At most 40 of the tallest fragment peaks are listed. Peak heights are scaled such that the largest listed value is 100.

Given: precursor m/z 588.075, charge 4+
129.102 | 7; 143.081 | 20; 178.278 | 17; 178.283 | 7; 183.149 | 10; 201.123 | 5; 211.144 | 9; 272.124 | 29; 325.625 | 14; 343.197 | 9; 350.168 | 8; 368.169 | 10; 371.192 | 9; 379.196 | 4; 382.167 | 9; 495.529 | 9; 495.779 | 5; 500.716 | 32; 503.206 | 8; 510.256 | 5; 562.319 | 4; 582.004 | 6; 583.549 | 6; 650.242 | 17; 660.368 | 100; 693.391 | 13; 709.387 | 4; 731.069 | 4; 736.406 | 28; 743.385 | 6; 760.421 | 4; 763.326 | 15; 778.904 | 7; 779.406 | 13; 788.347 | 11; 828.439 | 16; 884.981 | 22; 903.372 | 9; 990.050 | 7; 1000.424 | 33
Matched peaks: 660.368 = y18(3+), 272.124 = b3, 736.406 = y20(3+), 884.981 = y16(2+), 143.081 = b2, 828.439 = y15(2+), 779.406 = y14(2+) 13C, 693.391 = y19(3+), 788.347 = y7, 183.149 = PI-CO internal, 211.144 = PI internal, 371.192 = b4, 343.197 = a4, 778.904 = y14(2+), 990.050 = y18(2+), 743.385 = y13(2+)
Proposed peptide: AAEVPIIVAVNKIDKESANPDR 90%
Calculated mass: 2348.2700 Da
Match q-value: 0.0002
Protein: Translation initiation factor IF-2 (infB, P17889)
Protein's organism: Bacillus subtilis
Measured neutral mass: 2348.271 Da
Probable co-eluting peptide: AHM[Oxidation]FM[Oxidation]LPDYDSFEK (3+, m/z 588.25): 503.206 = b4, 510.256 = y4, 650.242 = b5, 763.326 = b6, 903.372 = y7, 1000.424 = y8

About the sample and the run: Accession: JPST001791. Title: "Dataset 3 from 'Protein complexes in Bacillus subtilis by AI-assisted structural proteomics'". Organism of origin: Bacillus subtilis subsp. subtilis str. 168. Sample details: strain: 168; material: cells, soluble proteome; treatment: in-cell crosslinking with DSSO; extract: crosslinked peptides enriched by cation exchange and size exclusion chromatography. enzyme=trypsin. Note that the instrument was Orbitrap Fusion Lumos.